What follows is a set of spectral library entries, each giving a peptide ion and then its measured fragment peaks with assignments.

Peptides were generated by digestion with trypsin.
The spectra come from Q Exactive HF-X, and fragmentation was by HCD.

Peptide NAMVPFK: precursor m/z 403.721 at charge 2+
101.07 = 8
101.11 = 2 <imm(K)>
103.04 = 2
104.05 = 9 <imm(M)>
110.07 = 1
113.07 = 7
115.05 = 3
120.08 = 8 <imm(F)>
127.09 = 2
129.10 = 32 <y1-H2O>
130.09 = 19 <y1-NH3>
133.09 = 2
136.08 = 69
141.07 = 15
147.11 = 49 <y1>
157.14 = 2
158.09 = 46 <a2>
169.06 = 3 <b2-NH3>
169.14 = 2
175.09 = 2
175.12 = 9
181.10 = 2
185.13 = 2
186.09 = 16 <b2>
187.07 = 4
197.13 = 5
199.18 = 3
200.14 = 7
201.13 = 4
203.09 = 3
203.12 = 4
207.08 = 3
207.12 = 67
210.09 = 3
214.16 = 2
217.14 = 12
218.15 = 72
224.11 = 3
231.12 = 2
235.11 = 8
241.07 = 2
242.15 = 5
242.19 = 2
244.17 = 6
245.13 = 12
249.16 = 3
255.08 = 7
258.09 = 5
260.20 = 10
263.14 = 2
276.17 = 2 <y2-H2O>
277.66 = 6
277.69 = 2
283.08 = 13
288.21 = 34
292.13 = 5
294.18 = 14 <y2>
295.18 = 4
296.16 = 1
300.10 = 4 <b3-NH3>
300.92 = 2
300.96 = 2
301.66 = 4
312.14 = 4
313.19 = 9
317.13 = 7 <b3>
325.19 = 2
331.24 = 11
333.18 = 5
344.20 = 2 <internal VPF>
351.69 = 6
354.15 = 3
363.17 = 3
365.69 = 14
368.23 = 2
373.23 = 4 <y3-H2O>
382.15 = 6
386.21 = 9
386.69 = 23
391.18 = 2
391.24 = 100 <y3>
408.26 = 2
417.78 = 2
426.27 = 4
444.32 = 16
451.27 = 5
476.25 = 3
490.31 = 29 <y4>
500.29 = 2
554.37 = 10
555.36 = 24
572.38 = 27
581.30 = 1
614.34 = 3
616.37 = 3
621.35 = 16 <y5>
631.34 = 1
692.39 = 8 <y6>
702.37 = 14
735.45 = 9
Confidence: 0.99

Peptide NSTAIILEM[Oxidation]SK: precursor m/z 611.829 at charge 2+
102.06 = 16 <imm(E)>
104.05 = 25 <imm(M)>
110.07 = 15
113.07 = 18
115.09 = 25
120.08 = 34
129.10 = 100 <y1-H2O>
130.09 = 24 <y1-NH3>
136.08 = 57
143.08 = 26
147.11 = 69 <y1>
155.08 = 22
157.06 = 15
157.14 = 57
161.08 = 15
171.08 = 12
173.09 = 41
174.09 = 35 <a2>
175.12 = 42
185.13 = 61
189.07 = 13
199.18 = 11
200.11 = 22
200.14 = 14
201.09 = 12
201.13 = 16
202.08 = 57 <b2>
214.12 = 23
226.12 = 28
226.16 = 13
228.14 = 13
230.15 = 16
233.17 = 13
234.15 = 12 <y2>
237.13 = 20
242.12 = 13
244.13 = 14
244.17 = 60
248.16 = 73
255.15 = 12
265.12 = 14
267.11 = 16
268.17 = 11
275.17 = 12
285.12 = 57 <b3-H2O>
300.94 = 14
305.19 = 13
330.18 = 12
346.18 = 20
353.19 = 14
356.16 = 54 <b4-H2O>
357.15 = 14 <b4-NH3>
374.18 = 27
381.18 = 32 <y3>
400.17 = 30
408.19 = 12
411.23 = 53
447.23 = 24
465.24 = 27
476.74 = 17
487.25 = 12 <b5>
498.26 = 42
502.28 = 13 <y9-H2O++>
510.23 = 37 <y4>
513.25 = 18
559.32 = 17 <y5-CH4SO>
567.26 = 11
593.34 = 41
594.26 = 12
594.33 = 18
603.31 = 22 <precursor-NH3++>
623.31 = 67 <y5>
672.40 = 42 <y6-CH4SO>
723.37 = 18
736.40 = 94 <y6>
782.33 = 14
785.49 = 26 <y7-CH4SO>
791.40 = 12
816.44 = 14
849.49 = 55 <y7>
856.53 = 24 <y8-CH4SO>
893.48 = 29
894.45 = 18
895.44 = 24
905.43 = 15
906.44 = 39
908.45 = 16
920.52 = 50 <y8>
951.47 = 14
952.47 = 24
957.57 = 14 <y9-CH4SO>
962.46 = 14
979.49 = 28
980.51 = 13
1021.57 = 28 <y9>
1036.47 = 13
1037.48 = 50
1081.55 = 12
1108.51 = 39
1109.53 = 20
Confidence: 0.99